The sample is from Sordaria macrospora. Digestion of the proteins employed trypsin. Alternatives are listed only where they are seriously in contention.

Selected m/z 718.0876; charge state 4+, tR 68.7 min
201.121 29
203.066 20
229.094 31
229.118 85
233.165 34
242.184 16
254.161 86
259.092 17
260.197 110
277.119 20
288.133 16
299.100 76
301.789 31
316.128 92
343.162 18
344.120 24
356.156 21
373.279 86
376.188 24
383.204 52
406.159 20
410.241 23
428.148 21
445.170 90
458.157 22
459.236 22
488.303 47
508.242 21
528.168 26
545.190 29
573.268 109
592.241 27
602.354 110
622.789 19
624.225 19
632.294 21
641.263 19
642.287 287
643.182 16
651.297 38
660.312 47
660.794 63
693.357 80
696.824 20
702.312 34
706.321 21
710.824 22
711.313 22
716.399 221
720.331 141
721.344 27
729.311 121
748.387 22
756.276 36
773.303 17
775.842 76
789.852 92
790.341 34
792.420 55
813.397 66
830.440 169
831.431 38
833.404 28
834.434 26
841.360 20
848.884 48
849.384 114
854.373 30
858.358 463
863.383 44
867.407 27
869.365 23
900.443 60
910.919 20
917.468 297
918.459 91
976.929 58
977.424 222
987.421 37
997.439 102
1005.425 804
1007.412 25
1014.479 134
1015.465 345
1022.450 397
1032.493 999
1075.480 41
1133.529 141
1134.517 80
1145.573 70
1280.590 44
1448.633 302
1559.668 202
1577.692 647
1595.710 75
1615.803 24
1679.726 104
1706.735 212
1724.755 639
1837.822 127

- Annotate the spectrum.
  1032.49 y(9) | 1005.43 b(9) | 1577.69 b(13) | 1724.76 b(14) | 858.36 b(8) | 1015.47 y(9)-17 | 1448.63 b(12) | 917.47 y(8) | 642.29 b(6) | 716.40 y(6) | 1706.74 b(14)-18 | 1559.67 b(13)-18 | 830.44 y(7) | 1133.53 b(10) | 1014.48 y(9)-18 | 1837.82 b(15) | 729.31 b(7) | 602.35 y(5) | 260.20 y(2) | 573.27 internal KWEE | 316.13 internal WE | 445.17 internal WEE | 254.16 b(2) | 373.28 y(3) | 229.12 internal ID | 1134.52 b(19)^2 | 1145.57 y(10) | 813.40 y(7)-17 | 900.44 y(8)-17 | 976.93 b(16)^2 | 383.20 b(3) | 488.30 y(4) | 660.31 b(11)^2 | 651.30 b(11)-18^2 | 987.42 b(9)-18 | 229.09 internal NN | 854.37 b(14)-17^2 | 592.24 internal WEEF | 376.19 internal FID | 344.12 internal NND | 711.31 b(7)-18 | 459.24 y(8)^2 | 508.24 y(9)-17^2 | 356.16 b(7)-18^2 | 277.12 internal EF | 203.07 internal DS | 406.16 internal EEF | 910.92 b(15)-17^2 | 343.16 internal NDL | 259.09 internal EE | 288.13 internal WE-28 | 242.18 y(2)-18

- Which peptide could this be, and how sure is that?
  RPESGDSEFKWEEFIDSNNNDLLK - 99%

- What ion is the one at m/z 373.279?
  The ion at m/z 373.279 is y(3), corresponding to the last 3 residues (LLK), charge 1+.